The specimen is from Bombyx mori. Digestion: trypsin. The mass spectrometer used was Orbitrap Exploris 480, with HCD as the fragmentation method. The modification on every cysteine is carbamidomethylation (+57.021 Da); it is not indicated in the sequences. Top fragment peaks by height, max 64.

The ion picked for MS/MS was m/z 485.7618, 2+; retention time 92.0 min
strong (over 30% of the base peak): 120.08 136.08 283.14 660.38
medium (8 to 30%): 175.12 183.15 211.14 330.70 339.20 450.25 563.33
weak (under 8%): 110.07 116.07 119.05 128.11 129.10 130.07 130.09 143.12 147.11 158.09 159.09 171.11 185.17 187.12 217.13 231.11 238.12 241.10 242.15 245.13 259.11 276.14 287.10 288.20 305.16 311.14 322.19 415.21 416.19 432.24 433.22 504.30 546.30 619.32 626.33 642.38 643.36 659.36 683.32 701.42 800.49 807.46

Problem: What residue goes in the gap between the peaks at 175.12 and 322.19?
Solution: The step is 147.07; phenylalanine (F) has residue mass 147.07 and matches it.

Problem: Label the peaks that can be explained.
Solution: {"175.12": "y1", "322.19": "y2", "450.25": "y3", "563.33": "y4", "660.38": "y5", "330.70": "y5^2", "807.46": "y6", "311.14": "b2", "158.09": "y1-NH3", "305.16": "y2-NH3", "432.24": "y3-H2O", "433.22": "y3-NH3", "546.30": "y4-NH3", "643.36": "y5-NH3", "283.14": "a2", "183.15": "int PI-CO", "211.14": "int PI", "217.13": "int FP-CO", "242.15": "int IQ", "245.13": "int FP", "276.14": "int QF", "339.20": "int PIQ", "120.08": "imm. F", "136.08": "imm. Y"}

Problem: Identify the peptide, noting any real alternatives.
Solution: YFPIQFR
Chance of being right: 0.99

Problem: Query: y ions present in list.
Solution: y1, y2, y3, y4, y5 and y6.

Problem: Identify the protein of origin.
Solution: Low molecular mass lipoprotein PBMHP-6 (P09334), residues 95 to 101; it is shared, with other genes numbering 2.

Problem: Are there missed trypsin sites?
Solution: Zero.

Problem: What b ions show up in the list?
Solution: b2.